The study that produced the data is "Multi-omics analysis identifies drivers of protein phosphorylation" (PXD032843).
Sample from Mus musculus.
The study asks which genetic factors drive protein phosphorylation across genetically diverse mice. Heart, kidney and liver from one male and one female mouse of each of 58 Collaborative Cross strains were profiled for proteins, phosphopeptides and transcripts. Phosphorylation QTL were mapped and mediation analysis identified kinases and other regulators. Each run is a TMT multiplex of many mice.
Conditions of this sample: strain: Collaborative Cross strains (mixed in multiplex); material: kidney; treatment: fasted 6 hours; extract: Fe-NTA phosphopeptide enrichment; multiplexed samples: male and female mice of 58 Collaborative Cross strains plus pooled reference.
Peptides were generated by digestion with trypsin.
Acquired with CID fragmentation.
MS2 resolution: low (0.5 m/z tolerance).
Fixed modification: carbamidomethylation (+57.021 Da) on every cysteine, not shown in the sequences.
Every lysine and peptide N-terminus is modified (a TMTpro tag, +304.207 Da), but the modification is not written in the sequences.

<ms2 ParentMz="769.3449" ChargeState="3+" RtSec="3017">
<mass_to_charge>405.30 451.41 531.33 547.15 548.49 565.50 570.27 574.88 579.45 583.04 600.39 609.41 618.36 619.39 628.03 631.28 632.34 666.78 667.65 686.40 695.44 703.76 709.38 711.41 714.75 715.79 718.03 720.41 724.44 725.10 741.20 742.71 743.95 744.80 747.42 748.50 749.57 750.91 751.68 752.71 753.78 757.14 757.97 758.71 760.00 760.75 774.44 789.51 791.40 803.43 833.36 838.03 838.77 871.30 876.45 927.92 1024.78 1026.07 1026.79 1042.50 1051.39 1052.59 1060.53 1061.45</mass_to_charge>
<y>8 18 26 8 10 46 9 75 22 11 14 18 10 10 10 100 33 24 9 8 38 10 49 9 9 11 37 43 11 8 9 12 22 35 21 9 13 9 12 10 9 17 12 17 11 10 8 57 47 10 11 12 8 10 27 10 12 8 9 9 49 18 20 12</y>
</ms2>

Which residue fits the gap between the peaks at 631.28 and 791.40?
It works out to 160.12, which fits cysteine (C) with carbamidomethylation (residue mass 160.03).

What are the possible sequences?
IISEEDS[+79.9663]PPYCPETER
Confidence in the match: near certain

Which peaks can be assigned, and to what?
[(405.30, "y3"), (531.33, "b2"), (574.88, "y9^2+"), (579.45, "b8-H3PO4^2+"), (600.39, "b3-H2O"), (609.41, "y10-H3PO4^2+"), (618.36, "b3"), (631.28, "y5"), (632.34, "y5 iso1"), (709.38, "b10-H3PO4^2+"), (715.79, "y11^2+"), (747.42, "b4"), (748.50, "b4 iso1"), (789.51, "b11-H3PO4^2+"), (791.40, "y6"), (838.03, "b12-H3PO4^2+"), (876.45, "b5"), (1051.39, "y8"), (1060.53, "b7-H3PO4"), (1061.45, "b7-H3PO4 iso1")]

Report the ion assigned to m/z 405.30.
m/z 405.30 corresponds to y3, i.e. the last 3 residues (TER), charge 1+.

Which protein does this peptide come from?
Isoform 7 of Dystonin (Dst, Q91ZU6-8), residues 140 to 155; it is shared, with other genes numbering 1.